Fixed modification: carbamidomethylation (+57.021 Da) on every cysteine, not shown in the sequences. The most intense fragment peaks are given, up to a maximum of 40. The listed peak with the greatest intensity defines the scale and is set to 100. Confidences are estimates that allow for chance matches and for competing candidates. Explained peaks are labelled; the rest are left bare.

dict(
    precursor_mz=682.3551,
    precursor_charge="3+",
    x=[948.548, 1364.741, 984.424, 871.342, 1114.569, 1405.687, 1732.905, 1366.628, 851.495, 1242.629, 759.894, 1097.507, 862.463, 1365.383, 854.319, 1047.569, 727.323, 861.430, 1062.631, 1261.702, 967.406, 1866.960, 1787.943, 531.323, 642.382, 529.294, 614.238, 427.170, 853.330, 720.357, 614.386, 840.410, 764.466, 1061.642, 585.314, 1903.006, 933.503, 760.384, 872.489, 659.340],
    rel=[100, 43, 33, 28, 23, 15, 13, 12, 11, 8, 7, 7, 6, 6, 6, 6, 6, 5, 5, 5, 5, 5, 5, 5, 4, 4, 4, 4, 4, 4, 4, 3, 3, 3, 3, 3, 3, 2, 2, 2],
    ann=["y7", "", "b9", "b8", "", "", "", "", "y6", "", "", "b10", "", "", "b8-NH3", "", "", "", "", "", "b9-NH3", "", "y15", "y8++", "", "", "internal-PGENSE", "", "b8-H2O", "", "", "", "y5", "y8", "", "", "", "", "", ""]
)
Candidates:
* QEPGENSEILPSLK(hib)YVR | uncertain
Measured neutral mass: 2044.043 Da

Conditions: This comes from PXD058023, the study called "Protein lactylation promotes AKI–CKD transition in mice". Sample from Mus musculus. For digestion, trypsin was used. The instrument used was timsTOF Pro. These are deconvoluted peaks, so an ion of higher charge, the precursor included, can appear at its 1+ m/z.